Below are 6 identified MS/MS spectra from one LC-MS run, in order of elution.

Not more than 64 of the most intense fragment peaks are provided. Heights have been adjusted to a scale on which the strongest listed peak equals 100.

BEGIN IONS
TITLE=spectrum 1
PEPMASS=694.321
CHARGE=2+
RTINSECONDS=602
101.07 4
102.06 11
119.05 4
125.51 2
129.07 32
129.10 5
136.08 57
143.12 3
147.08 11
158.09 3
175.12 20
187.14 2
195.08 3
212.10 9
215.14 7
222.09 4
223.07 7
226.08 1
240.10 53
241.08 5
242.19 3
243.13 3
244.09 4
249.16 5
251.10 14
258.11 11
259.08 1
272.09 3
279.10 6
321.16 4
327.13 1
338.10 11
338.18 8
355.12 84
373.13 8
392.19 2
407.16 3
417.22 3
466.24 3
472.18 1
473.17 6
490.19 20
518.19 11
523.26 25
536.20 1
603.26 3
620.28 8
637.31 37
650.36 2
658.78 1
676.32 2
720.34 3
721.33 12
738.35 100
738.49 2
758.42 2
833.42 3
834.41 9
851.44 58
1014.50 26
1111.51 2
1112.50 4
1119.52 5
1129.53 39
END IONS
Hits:
  EQDYLTNGQYR isolated at M+1 (secure, 99%)
Identified fragments: 175.12 -> y1, 338.18 -> y2, 466.24 -> y3, 523.26 -> y4, 637.31 -> y5, 738.35 -> y6, 851.44 -> y7, 1014.50 -> y8, 1129.53 -> y9, 258.11 -> b2, 373.13 -> b3, 536.20 -> b4, 158.09 -> y1-NH3, 321.16 -> y2-NH3, 620.28 -> y5-NH3, 720.34 -> y6-H2O, 721.33 -> y6-NH3, 833.42 -> y7-H2O, 834.41 -> y7-NH3, 417.22 -> y7-H2O^2+, 1111.51 -> y9-H2O, 1112.50 -> y9-NH3, 240.10 -> b2-H2O, 241.08 -> b2-NH3, 355.12 -> b3-H2O, 518.19 -> b4-H2O, 102.06 -> a1, 187.14 -> internal-LT-CO, 215.14 -> internal-LT, 244.09 -> internal-QD, 251.10 -> internal-DY-CO, 279.10 -> internal-DY, 407.16 -> internal-QDY, 101.07 -> imm. Q, 136.08 -> imm. Y

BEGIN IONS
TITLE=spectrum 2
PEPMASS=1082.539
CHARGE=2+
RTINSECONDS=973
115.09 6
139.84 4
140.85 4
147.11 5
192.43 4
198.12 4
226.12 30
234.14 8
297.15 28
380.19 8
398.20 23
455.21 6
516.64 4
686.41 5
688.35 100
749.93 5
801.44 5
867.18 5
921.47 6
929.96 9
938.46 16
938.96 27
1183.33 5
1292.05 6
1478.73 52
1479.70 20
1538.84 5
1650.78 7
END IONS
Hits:
  WTPQATPTGTSSFIPVEESK isolated at M+1 (probable, 90%)
Identified fragments: 147.11 -> y1, 234.14 -> y2, 688.35 -> y6, 801.44 -> y7, 1478.73 -> y14, 938.46 -> y18^2+, 929.96 -> y18-NH3^2+, 198.12 -> internal-PQ-CO, 226.12 -> internal-PQ, 297.15 -> internal-PQA, 398.20 -> internal-TPQA, 455.21 -> internal-PVEE, 938.96 -> y18^2+ isotope

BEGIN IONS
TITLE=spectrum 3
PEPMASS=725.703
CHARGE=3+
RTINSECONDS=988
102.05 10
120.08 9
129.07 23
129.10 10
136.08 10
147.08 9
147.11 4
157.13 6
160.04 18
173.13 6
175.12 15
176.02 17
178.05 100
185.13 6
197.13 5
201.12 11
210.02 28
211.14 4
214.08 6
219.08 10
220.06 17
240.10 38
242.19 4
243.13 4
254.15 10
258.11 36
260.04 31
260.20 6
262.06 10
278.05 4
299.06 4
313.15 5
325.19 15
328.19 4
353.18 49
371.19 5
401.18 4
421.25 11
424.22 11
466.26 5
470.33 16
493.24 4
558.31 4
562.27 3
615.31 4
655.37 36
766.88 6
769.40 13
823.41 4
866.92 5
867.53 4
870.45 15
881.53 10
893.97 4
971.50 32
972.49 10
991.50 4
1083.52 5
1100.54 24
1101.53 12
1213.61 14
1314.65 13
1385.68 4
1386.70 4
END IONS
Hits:
  EQLASLM(+15.99)ATLETTNPHFVR isolated at M+1 (secure, 99%)
Identified fragments: 175.12 -> y1, 421.25 -> y3, 558.31 -> y4, 655.37 -> y5, 328.19 -> y5^2+, 769.40 -> y6, 870.45 -> y7, 971.50 -> y8, 1100.54 -> y9, 1213.61 -> y10, 766.88 -> y13^2+, 823.41 -> y14^2+, 866.92 -> y15^2+, 258.11 -> b2, 371.19 -> b3, 1083.52 -> y9-NH3, 240.10 -> b2-H2O, 353.18 -> b3-H2O, 424.22 -> b4-H2O, 991.50 -> b18-H2O^2+, 102.05 -> a1, 157.13 -> internal-LA-CO, 173.13 -> internal-SL-CO, 185.13 -> internal-LA, 201.12 -> internal-SL, 219.08 -> internal-M(+15.99)A, 243.13 -> internal-LE, 313.15 -> internal-TNP, 120.08 -> imm. F

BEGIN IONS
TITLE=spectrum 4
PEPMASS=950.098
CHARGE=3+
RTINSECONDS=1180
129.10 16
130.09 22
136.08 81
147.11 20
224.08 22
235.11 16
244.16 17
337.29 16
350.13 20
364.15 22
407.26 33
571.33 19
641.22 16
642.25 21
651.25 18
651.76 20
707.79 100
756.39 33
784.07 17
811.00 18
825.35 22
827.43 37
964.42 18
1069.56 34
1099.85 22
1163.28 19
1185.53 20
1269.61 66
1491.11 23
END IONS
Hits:
  AVAHTSDM(+15.99)GGDENLYAELEAGEYFIK isolated at M+2 (probable, 90%)
Identified fragments: 147.11 -> y1, 407.26 -> y3, 756.39 -> y6, 827.43 -> y7, 1069.56 -> y9, 1269.61 -> y11, 651.25 -> b13^2+, 707.79 -> b14^2+, 129.10 -> y1-H2O, 130.09 -> y1-NH3, 642.25 -> b13-H2O^2+, 235.11 -> internal-YA, 350.13 -> internal-GEY, 364.15 -> internal-YAE, 136.08 -> imm. Y, 651.76 -> b13^2+ isotope

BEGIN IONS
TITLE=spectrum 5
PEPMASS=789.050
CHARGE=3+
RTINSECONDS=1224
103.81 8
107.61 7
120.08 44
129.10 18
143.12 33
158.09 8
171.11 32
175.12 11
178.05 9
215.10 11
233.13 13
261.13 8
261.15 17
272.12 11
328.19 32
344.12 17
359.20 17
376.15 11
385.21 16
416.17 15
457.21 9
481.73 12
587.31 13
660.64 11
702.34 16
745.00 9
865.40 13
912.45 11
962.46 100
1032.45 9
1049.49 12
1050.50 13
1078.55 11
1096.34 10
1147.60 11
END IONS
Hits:
  AVIDGLEENFNLSPYDVEPSR isolated at M+1 (probable, 90%)
Identified fragments: 175.12 -> y1, 359.20 -> y3, 587.31 -> y5, 702.34 -> y6, 865.40 -> y7, 962.46 -> y8, 481.73 -> y8^2+, 1049.49 -> y9, 171.11 -> b2, 158.09 -> y1-NH3, 1032.45 -> y9-NH3, 143.12 -> a2, 215.10 -> internal-DV, 328.19 -> internal-VID, 385.21 -> internal-VIDG, 120.08 -> imm. F, 1050.50 -> y9 isotope

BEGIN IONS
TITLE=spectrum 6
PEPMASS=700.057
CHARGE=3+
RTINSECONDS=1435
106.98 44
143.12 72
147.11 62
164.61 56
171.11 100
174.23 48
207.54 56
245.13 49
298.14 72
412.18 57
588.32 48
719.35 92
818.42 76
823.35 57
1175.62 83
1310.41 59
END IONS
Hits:
  AVLDIPEALPFLVTEENVK isolated at M+1 (probable, 90%)
Identified fragments: 147.11 -> y1, 719.35 -> y6, 818.42 -> y7, 1175.62 -> y10, 588.32 -> y10^2+, 171.11 -> b2, 143.12 -> a2, 245.13 -> internal-PF, 298.14 -> internal-PEA

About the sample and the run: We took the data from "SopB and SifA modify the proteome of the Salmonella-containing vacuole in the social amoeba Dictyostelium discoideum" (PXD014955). The study's record names Dictyostelium discoideum and Salmonella enterica subsp. enterica serovar Typhimurium str. 14028S. Sample details: fraction: gel slice 1. Protein cleavage by trypsin. Acquisition: HCD on Q Exactive.